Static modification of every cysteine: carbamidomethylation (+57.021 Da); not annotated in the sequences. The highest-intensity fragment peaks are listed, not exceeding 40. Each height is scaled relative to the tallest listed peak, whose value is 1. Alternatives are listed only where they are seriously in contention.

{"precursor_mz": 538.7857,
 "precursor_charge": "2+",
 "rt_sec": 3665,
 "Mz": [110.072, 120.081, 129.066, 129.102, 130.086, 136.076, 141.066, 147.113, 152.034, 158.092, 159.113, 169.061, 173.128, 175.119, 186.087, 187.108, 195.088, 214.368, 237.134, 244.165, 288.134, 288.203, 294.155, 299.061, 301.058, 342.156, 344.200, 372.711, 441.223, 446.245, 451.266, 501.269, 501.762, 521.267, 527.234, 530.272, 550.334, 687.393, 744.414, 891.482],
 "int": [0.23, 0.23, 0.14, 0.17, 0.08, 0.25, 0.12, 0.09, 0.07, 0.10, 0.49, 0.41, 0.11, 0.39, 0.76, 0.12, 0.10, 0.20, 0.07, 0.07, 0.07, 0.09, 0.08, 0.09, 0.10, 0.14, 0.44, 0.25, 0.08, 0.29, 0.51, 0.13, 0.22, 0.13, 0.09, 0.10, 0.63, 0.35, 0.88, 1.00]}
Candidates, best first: {"GQFGHVYLR": "99%"}
Formula: C50H73N15O12
Calculated mass: 1075.5563 Da
Precursor error: +0.5 ppm
Matched intensity: 78%
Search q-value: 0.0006
Precursor neutral mass: 1075.557 Da
Fragment matches: 175.119 = y1+, 288.203 = y2+, 451.266 = y3+, 550.334 = y4+, 687.393 = y5+, 344.200 = y5++, 744.414 = y6+, 372.711 = y6++, 891.482 = y7+, 446.245 = y7++, 186.087 = b2+, 527.234 = b5+, 501.762 = y8-NH3++, 169.061 = b2-NH3+, 158.092 = a2+, 530.272 = precursor-NH3++, 195.088 = internal-GH, 237.134 = internal-HV, 294.155 = internal-GHV, 342.156 = internal-FGH, 441.223 = internal-FGHV, 110.072 = imm H, 120.081 = imm F, 136.076 = imm Y

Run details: Proteins extracted in Laemmli buffer with DTT, sonication, 95 °C, then urea; SDS-PAGE in-gel tryptic digest; label-free nanoLC-MS/MS on C18 with Q Exactive HF, data-dependent top-20 HCD; X!Tandem search against metagenomes. Experimental condition: organism: microbial mat metagenome (Epsilon- and Gammaproteobacteria); material: filamentous microbial biofilm; setting: shallow-water marine gas vent, about 3 m depth; extract: total protein, Laemmli buffer and urea, in-gel trypsin digest; method: label-free nanoLC-MS/MS, C18, Q Exactive HF, data-dependent acquisition. Digest: trypsin.